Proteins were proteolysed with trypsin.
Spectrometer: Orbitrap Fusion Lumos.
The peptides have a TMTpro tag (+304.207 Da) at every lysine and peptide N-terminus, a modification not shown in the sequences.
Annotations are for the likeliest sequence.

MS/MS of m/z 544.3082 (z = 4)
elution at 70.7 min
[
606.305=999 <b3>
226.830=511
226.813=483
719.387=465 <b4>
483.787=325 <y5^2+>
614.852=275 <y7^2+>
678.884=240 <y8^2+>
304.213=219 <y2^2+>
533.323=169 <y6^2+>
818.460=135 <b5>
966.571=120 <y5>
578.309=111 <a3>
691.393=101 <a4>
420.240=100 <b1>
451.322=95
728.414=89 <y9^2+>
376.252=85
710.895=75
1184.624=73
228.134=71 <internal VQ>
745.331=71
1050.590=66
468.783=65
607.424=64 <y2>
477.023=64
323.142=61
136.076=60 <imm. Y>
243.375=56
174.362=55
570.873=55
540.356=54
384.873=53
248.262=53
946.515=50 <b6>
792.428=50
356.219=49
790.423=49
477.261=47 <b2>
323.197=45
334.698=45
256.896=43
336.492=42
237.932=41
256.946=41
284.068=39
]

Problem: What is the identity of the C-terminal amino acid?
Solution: It is arginine (R).

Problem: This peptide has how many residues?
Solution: Number of residues: 13.

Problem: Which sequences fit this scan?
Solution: DGEIVQYVPFDKR
Probability correct: 0.99